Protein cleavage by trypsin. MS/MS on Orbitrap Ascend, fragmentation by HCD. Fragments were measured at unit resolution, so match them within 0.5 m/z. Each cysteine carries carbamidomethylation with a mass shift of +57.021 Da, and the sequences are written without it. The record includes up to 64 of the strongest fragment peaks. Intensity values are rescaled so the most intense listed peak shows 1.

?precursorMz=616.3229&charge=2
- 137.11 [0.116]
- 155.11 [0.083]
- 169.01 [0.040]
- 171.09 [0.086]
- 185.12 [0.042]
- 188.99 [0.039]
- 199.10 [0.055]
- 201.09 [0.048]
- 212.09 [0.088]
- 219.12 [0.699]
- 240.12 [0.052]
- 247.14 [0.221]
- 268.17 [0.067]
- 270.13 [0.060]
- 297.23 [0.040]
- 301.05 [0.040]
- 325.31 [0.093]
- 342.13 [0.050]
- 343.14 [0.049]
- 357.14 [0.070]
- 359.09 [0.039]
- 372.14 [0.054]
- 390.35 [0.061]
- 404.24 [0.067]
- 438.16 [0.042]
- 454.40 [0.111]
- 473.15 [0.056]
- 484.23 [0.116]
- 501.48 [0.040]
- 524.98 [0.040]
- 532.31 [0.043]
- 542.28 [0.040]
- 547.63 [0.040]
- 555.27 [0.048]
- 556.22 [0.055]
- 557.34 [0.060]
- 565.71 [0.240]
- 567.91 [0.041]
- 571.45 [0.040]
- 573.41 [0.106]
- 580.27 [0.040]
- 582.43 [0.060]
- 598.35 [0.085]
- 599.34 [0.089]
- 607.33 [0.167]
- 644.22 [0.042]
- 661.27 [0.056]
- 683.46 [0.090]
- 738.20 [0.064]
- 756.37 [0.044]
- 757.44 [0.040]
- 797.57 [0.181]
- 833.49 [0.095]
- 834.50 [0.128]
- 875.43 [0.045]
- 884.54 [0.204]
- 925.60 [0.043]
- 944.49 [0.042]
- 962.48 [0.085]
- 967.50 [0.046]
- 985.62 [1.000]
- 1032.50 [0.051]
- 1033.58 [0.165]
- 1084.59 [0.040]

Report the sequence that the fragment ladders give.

The precursor ion at m/z 616.3229 carries charge 2+, so its neutral mass is 1230.631 Da.

y series, reading in from the C-terminus, initial value water plus a proton (19.018):
y? 155.11: +136.09 = an unassigned stretch
y? 212.09: +56.98 = G
y? 325.31: +113.22 = L/I
y? 454.40: +129.09 = E
y? 582.43: +128.03 = K/Q
y? 683.46: +101.03 = T
y? 797.57: +114.11 = N
y? 884.54: +86.97 = S
y? 985.62: +101.08 = T
y? 1084.59: +98.97 = V
What remains between the final y ion and the whole peptide (MH+)? 147.05 = F

The steps fix FVTSNT(K/Q)ELG<136.09>, where a mass stands for residues that they leave open. L is written for L/I.

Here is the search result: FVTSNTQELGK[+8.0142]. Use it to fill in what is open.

K[+8.0142] accounts for the 136.09 gap (calc. 136.109).
The whole peptide comes to 1230.634 Da, against 1230.631 measured.

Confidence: 99%
Peak labels: 137.11 = y1-H2O, 155.11 = y1, 212.09 = y2, 219.12 = a2, 247.14 = b2, 325.31 = y3, 454.40 = y4, 532.31 = b5-NH3, 582.43 = y5, 607.33 = p-H2O^2, 683.46 = y6, 797.57 = y7, 884.54 = y8, 967.50 = y9-H2O, 985.62 = y9, 1084.59 = y10